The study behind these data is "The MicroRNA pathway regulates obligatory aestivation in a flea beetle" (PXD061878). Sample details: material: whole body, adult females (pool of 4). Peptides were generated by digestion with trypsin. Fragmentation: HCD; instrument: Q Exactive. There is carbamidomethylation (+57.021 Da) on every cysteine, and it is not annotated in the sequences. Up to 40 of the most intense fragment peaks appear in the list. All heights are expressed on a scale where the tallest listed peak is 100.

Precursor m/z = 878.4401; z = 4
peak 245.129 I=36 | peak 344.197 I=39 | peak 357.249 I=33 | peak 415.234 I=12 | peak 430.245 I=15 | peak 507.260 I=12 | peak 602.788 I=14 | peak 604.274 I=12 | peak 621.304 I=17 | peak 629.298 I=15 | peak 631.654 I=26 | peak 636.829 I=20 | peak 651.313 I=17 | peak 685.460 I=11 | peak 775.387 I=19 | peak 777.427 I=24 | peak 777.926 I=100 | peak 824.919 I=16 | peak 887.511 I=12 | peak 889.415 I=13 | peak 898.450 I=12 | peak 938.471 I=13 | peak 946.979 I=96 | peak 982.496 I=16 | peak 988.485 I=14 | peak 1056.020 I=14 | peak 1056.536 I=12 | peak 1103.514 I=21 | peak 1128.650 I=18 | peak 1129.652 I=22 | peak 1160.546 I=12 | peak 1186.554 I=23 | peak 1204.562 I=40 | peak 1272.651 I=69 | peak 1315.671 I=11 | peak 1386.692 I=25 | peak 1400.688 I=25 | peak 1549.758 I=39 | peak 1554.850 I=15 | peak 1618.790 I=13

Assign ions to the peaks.
357.249 (y(3) +PIK) | 685.460 (y(6) +SLK) | 1272.651 (y(11)) | 636.829 (y(11)²⁺) | 1386.692 (y(12) +N) | 1549.758 (y(13) +Y) | 775.387 (y(13)²⁺) | 824.919 (y(14)²⁺ +V) | 898.450 (y(15)²⁺ +F) | 946.979 (y(16)²⁺ +P) | 631.654 (y(16)³⁺) | 982.496 (y(17)²⁺ +A) | 1056.020 (y(18)²⁺ +F) | 889.415 (b(8)) | 988.485 (b(9) +V) | 1103.514 (b(10) +D) | 1204.562 (b(11) +T) | 602.788 (b(11)²⁺) | 651.313 (b(12)²⁺ +P) | 1400.688 (b(13) +V) | 1618.790 (b(15) +FA) | 938.471 (y(16)-NH3²⁺) | 1186.554 (b(11)-H2O) | 245.129 (int(PF)) | 344.197 (int(PVF)) | 415.234 (int(PVFA)) | 507.260 (int(PFVY)) | 621.304 (int(PFVYN))

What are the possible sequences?
VVEGYGHFVDTPVFAPFVYNPDEMDSLKPIK
How sure: high, 99%